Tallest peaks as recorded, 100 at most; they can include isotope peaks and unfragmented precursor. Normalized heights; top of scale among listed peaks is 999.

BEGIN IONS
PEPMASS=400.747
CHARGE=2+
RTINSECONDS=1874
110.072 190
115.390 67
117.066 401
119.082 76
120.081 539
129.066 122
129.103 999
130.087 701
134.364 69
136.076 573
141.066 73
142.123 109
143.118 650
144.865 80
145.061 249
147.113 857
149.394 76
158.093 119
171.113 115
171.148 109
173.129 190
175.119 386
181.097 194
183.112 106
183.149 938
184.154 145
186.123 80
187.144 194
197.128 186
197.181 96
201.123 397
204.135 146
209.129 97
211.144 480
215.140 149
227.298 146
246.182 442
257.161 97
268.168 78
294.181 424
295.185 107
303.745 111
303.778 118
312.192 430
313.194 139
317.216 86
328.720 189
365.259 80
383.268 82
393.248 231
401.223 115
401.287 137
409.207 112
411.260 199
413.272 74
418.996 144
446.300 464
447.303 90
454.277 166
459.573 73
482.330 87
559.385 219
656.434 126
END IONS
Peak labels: y1-H2O (129.103) | y1 (147.113) | y1-NH3 (130.087) | y4 (446.300) | y2 (246.182) | int(PIT) (312.192) | int(PIT-H2O) (294.181) | a2 (117.066) | b2 (145.061) | y5 (559.385) | int(PITV) (411.260) | y6 2+ (328.720) | y4-NH3 2+ (215.140) | int(PIT) isotope (313.194) | y6 (656.434) | int(PIT-H2O) isotope (295.185) | y4 isotope (447.303)
What it could be:
- GSPITVVK	0.98
Elemental formula: C36H65N9O11
Calculated mass: 799.4804 Da
Matched intensity: 42%
Cleavages seen: 5 of 7
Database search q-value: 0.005

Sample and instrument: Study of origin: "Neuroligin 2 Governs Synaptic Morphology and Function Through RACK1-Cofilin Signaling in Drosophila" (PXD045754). Material from Drosophila melanogaster was analysed. The study asks how Drosophila Neuroligin 2 (DNlg2) controls F-actin assembly at the neuromuscular junction. Mass spectrometry was used to find DNlg2-interacting proteins. One experiment used GFP-Trap pull-down of EGFP-tagged DNlg2 against a GFP-only control. The other used GST pull-downs of the extracellular and intracellular DNlg2 fragments incubated with adult fly head lysate. Conditions of this sample: extract: affinity pull-down. Digested with trypsin. Instrument: Q Exactive (fragmentation by HCD).